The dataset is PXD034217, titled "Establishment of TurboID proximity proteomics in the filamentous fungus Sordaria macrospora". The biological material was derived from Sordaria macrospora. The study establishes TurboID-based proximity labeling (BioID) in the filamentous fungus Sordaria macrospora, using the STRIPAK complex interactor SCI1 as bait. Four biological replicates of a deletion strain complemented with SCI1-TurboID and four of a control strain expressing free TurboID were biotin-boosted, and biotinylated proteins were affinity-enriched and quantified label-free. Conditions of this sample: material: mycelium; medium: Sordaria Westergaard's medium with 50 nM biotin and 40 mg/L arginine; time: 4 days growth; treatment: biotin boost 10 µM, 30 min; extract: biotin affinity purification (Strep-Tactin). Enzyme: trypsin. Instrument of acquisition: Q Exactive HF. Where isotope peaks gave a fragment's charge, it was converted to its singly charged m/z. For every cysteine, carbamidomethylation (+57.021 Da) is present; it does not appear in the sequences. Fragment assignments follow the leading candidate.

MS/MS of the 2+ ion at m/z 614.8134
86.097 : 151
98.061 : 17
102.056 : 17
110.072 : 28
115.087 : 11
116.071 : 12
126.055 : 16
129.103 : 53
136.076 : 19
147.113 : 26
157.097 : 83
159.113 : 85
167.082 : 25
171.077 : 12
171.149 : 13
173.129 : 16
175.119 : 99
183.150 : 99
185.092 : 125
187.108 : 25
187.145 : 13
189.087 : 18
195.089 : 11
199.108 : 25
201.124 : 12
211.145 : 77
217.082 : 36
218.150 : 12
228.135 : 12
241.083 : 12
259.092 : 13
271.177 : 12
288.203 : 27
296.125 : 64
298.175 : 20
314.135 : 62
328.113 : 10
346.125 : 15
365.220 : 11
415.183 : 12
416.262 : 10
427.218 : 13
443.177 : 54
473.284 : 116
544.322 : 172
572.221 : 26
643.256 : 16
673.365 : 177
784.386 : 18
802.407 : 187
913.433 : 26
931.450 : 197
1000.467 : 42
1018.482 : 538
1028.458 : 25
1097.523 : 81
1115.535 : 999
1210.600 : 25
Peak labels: y1 +R (175.119) | y2 +I (288.203) | y3 +Q (416.262) | y4 +G (473.284) | y5 +A (544.322) | y6 +E (673.365) | y7 +E (802.407) | y8 +E (931.450) | y9 +S (1018.482) | y10 +P (1115.535) | b2 +IP (211.145) | b3 +S (298.175) | b4 +E (427.218) | y2-NH3 (271.177) | y8-H2O (913.433) | y9-H2O (1000.467) | y10-H2O (1097.523) | a2 (183.150) | internal PS-CO (157.097) | internal PS-H2O (167.082) | internal PS (185.092) | internal SE-CO (189.087) | internal SE (217.082) | internal EE-H2O (241.083) | internal EE (259.092) | internal PSE-H2O (296.125) | internal PSE (314.135) | internal SEE-H2O (328.113) | internal SEE (346.125) | internal PSEE (443.177) | internal PSEEE (572.221) | internal PSEEEA (643.256) | Imm-L/I (86.097) | Imm-E (102.056)
Rank 1: IPSEEEAGQIR
Probability: 0.99
Molecular formula: C51H85N15O20
Monoisotopic mass: 1227.6095 Da
Mass error: +2.2 ppm
Matched intensity: 88%
Bond coverage: 10 of 10
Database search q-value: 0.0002
From protein: ubiquitinyl hydrolase 1 (SMACR_02643, A0A8S9A397)
Organism: Sordaria macrospora
Stretches of unproven order: none